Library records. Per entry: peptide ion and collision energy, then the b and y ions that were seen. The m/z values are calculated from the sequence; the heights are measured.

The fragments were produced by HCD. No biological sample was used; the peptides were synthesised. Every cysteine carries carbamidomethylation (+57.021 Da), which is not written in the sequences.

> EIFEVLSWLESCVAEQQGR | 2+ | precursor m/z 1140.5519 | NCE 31
> 1663.804 ... 258 (b14+)
> 1662.790 ... 500 (y14+)
> 1549.706 ... 999 (y13+)
> 1462.674 ... 689 (y12+)
> 1276.595 ... 964 (y11+)
> 1163.511 ... 982 (y10+)
> 1034.468 ... 930 (y9+)
> 947.436 ... 431 (y8+)
> 818.429 ... 155 (b7+)
> 787.406 ... 310 (y7+)
> 731.397 ... 258 (b6+)
> 688.337 ... 500 (y6+)
> 618.313 ... 517 (b5+)
> 617.300 ... 327 (y5+)
> 519.245 ... 655 (b4+)
> 488.258 ... 465 (y4+)
> 390.202 ... 310 (b3+)
> 232.140 ... 258 (y2+)
> 175.119 ... 500 (y1+)

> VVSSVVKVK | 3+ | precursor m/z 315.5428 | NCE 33
> 746.477 ... 340 (y7+)
> 659.445 ... 300 (y6+)
> 572.413 ... 340 (y5+)
> 473.345 ... 999 (y4+)
> 374.276 ... 809 (y3+)
> 373.742 ... 50 (y7++)
> 373.208 ... 290 (b4+)
> 330.226 ... 90 (y6++)
> 286.710 ... 80 (y5++)
> 286.176 ... 140 (b3+)
> 246.181 ... 759 (y2+)
> 237.176 ... 10 (y4++)
> 199.144 ... 250 (b2+)
> 147.113 ... 410 (y1+)

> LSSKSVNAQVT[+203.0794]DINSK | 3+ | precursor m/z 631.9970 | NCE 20
> 979.494 ... 240 (y7+)
> 915.489 ... 370 (b9+)
> 880.426 ... 330 (y6+)
> 787.431 ... 230 (b8+)
> 716.394 ... 280 (b7+)
> 576.299 ... 300 (y5+)
> 507.783 ... 849 (b10++)
> 461.272 ... 230 (y4+)
> 458.248 ... 999 (b9++)
> 394.219 ... 100 (b8++)
> 348.188 ... 130 (y3+)
> 201.123 ... 230 (b2+)

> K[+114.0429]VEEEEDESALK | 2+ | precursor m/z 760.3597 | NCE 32
> 1373.607 ... 20 (b11+)
> 1277.574 ... 220 (y11+)
> 1260.523 ... 50 (b10+)
> 1189.485 ... 20 (b9+)
> 1178.506 ... 999 (y10+)
> 1102.453 ... 30 (b8+)
> 1049.463 ... 310 (y9+)
> 973.411 ... 30 (b7+)
> 920.421 ... 190 (y8+)
> 858.384 ... 30 (b6+)
> 791.378 ... 130 (y7+)
> 729.341 ... 30 (b5+)
> 662.336 ... 100 (y6+)
> 600.299 ... 40 (b4+)
> 595.246 ... 10 (b9++)
> 551.730 ... 10 (b8++)
> 547.309 ... 140 (y5+)
> 471.256 ... 120 (b3+)
> 418.266 ... 170 (y4+)
> 342.214 ... 190 (b2+)
> 331.234 ... 70 (y3+)
> 260.197 ... 100 (y2+)
> 147.113 ... 120 (y1+)

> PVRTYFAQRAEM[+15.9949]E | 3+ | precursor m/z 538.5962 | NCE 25
> 850.372 ... 160 (y7+)
> 835.446 ... 80 (b7+)
> 779.335 ... 200 (y6+)
> 764.409 ... 120 (b6+)
> 758.864 ... 80 (y12++)
> 733.864 ... 840 (b12++)
> 709.330 ... 80 (y11++)
> 660.346 ... 999 (b11++)
> 651.277 ... 120 (y5+)
> 617.341 ... 200 (b5+)
> 595.825 ... 200 (b10++)
> 560.307 ... 240 (b9++)
> 495.176 ... 40 (y4+)
> 482.256 ... 120 (b8++)
> 425.690 ... 120 (y7++)
> 418.227 ... 320 (b7++)
> 390.171 ... 40 (y6++)
> 382.708 ... 400 (b6++)
> 309.174 ... 240 (b5++)
> 295.096 ... 400 (y2+)
> 148.060 ... 639 (y1+)

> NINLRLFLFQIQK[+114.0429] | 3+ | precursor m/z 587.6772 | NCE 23
> 984.599 ... 80 (b8+)
> 890.509 ... 100 (y6+)
> 871.515 ... 110 (b7+)
> 823.991 ... 90 (y12++)
> 777.425 ... 200 (y5+)
> 767.449 ... 999 (y11++)
> 710.427 ... 160 (y10++)
> 686.909 ... 80 (b11++)
> 653.885 ... 70 (y9++)
> 630.357 ... 240 (y4+)
> 502.298 ... 110 (y3+)
> 492.803 ... 70 (b8++)
> 389.214 ... 190 (y2+)
> 261.156 ... 210 (y1+)
> 228.134 ... 170 (b2+)